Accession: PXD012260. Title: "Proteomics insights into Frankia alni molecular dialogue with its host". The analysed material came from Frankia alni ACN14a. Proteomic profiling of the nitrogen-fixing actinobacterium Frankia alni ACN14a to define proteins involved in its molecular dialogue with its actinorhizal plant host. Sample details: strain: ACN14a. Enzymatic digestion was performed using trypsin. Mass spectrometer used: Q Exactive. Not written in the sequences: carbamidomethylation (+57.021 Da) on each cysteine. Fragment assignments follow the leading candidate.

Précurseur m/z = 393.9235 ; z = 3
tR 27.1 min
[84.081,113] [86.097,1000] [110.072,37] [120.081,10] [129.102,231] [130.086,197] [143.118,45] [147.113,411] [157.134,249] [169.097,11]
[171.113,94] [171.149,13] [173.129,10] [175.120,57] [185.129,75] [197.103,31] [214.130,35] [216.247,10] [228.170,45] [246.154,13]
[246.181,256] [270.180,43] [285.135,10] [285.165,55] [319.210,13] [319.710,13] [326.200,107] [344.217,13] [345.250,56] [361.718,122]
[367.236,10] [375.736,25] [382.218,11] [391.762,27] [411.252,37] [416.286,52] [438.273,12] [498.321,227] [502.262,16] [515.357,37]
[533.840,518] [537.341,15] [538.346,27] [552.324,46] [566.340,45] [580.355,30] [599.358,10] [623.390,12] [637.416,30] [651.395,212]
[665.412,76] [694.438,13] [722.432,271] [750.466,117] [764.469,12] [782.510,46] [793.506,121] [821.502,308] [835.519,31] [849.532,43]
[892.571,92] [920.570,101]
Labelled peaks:
m/z 147.113: y1
m/z 246.181: y2
m/z 345.250: y3
m/z 173.129: y3^2+
m/z 416.286: y4
m/z 515.357: y5
m/z 782.510: y8
m/z 391.762: y8^2+
m/z 498.321: y10^2+
m/z 533.840: y11^2+
m/z 185.129: b2
m/z 566.340: b6
m/z 665.412: b7
m/z 764.469: b8
m/z 835.519: b9
m/z 129.102: y1-H2O
m/z 130.086: y1-NH3
m/z 228.170: y2-H2O
m/z 157.134: a2
m/z 538.346: a6
m/z 637.416: a7
m/z 143.118: AV-CO internal
m/z 169.097: PA internal
m/z 171.113: AV internal
m/z 214.130: GR internal
m/z 270.180: AVV internal
m/z 285.165: AGR internal
m/z 367.236: PAVV internal
m/z 382.218: AGRP internal
m/z 438.273: PAVVA internal
m/z 537.341: PAVVAV internal
m/z 84.081: immonium K-NH3
m/z 86.097: immonium L/I
Suggested sequence: LAGRPAVVAVVK, probability 0.99
Modifications: none
Molecular formula: C54H98N16O13
Theoretical neutral mass: 1178.7499 Da
Matched intensity: 68%
Bonds covered: 9 of 11
Protein: Alanine--tRNA ligase (alaS, Q0RF65)
Residues the ladder does not order: G3-R4, P5-A6